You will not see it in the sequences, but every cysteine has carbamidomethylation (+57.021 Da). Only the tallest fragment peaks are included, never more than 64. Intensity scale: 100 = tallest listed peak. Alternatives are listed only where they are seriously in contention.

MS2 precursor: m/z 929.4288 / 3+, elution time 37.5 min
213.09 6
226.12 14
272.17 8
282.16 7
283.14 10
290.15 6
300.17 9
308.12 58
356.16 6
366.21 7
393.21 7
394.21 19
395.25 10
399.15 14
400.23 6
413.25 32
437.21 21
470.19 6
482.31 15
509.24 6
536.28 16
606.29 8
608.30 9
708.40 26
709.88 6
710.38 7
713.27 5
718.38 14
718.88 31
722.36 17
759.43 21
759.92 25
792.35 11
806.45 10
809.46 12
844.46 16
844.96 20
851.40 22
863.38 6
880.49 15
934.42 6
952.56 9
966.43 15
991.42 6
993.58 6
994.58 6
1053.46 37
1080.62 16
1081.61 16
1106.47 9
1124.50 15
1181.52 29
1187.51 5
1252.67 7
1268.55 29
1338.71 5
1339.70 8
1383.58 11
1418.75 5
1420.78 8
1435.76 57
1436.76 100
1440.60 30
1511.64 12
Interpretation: GNKIPAGPAPDADAAGDSGASDEWVFDR
ID confidence: 99%
Other possibilities: nothing close
Modifications: none
Chemical formula: C119H176N34O44
Calculated monoisotopic mass: 2785.2580 Da
Precursor mass error: +2.4 ppm
Share of listed intensity explained: 40%
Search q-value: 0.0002
Explained peaks: 290.15 [y2], 437.21 [y3], 536.28 [y4], 722.36 [y5], 851.40 [y6], 966.43 [y7], 1053.46 [y8], 1124.50 [y9], 1181.52 [y10], 1268.55 [y11], 1383.58 [y12], 1440.60 [y13], 1511.64 [y14], 1187.51 [y24++], 300.17 [b3], 413.25 [b4], 806.45 [b9], 282.16 [b3-H2O], 283.14 [b3-NH3], 718.38 [b8-NH3], 272.17 [a3], 226.12 [internal PAG], 394.21 [internal PAGPA], 399.15 [internal PDAD], 470.19 [internal PDADA]

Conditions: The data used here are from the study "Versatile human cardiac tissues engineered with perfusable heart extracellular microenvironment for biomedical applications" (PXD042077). Sample from Sus scrofa domesticus. Porcine hearts decellularized and processed to ECM hydrogel; bottom-up proteomics digestion; LC-MS/MS on Q Exactive HF. Sample details: material: decellularized heart extracellular matrix hydrogel. The sample was digested using trypsin. Instrument = Q Exactive HF; fragmentation = HCD.